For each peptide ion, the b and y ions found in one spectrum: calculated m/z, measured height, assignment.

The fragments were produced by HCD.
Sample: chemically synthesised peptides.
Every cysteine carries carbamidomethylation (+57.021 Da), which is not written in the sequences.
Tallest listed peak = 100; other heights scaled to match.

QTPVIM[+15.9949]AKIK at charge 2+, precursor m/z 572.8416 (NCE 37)
147.113[85] "y1"
230.114[49] "b2"
260.197[28] "y2"
388.292[21] "y3"
458.288[71] "y8++"
459.329[32] "y4"
606.364[42] "y5"
719.448[84] "y6"
818.517[30] "y7"
915.570[100] "y8"

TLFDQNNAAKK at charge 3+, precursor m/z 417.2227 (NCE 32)
147.113[74] "y1"
209.145[2] "y4++"
215.139[100] "b2"
266.166[2] "y5++"
275.208[56] "y2"
323.188[2] "y6++"
346.245[52] "y3"
362.207[4] "b3"
387.217[33] "y7++"
417.282[51] "y4"
444.730[71] "y8++"
477.234[4] "b4"
518.265[86] "y9++"
531.325[45] "y5"
574.807[6] "y10++"
605.293[2] "b5"
645.368[82] "y6"
773.426[57] "y7"
888.453[95] "y8"
1035.522[5] "y9"

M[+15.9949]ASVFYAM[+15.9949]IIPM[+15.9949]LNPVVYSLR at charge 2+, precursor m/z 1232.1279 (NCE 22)
375.235[3] "y3"
538.298[11] "y4"
552.249[2] "b5"
637.367[4] "y5"
715.312[3] "b6"
833.488[10] "y7"
933.384[7] "b8"
947.531[4] "y8"
1046.469[24] "b9"
1159.553[58] "b10"
1304.703[100] "y11"
1417.787[22] "y12"
1530.871[4] "y13"
1677.907[9] "y14"
1748.944[3] "y15"
1912.007[3] "y16"
1925.957[5] "b17"

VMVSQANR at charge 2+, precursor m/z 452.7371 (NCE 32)
175.119[18] "y1"
231.116[43] "b2"
289.162[4] "y2"
330.185[3] "b3"
360.199[6] "y3"
488.258[14] "y4"
575.290[79] "y5"
616.312[3] "b6"
674.358[100] "y6"
805.398[23] "y7"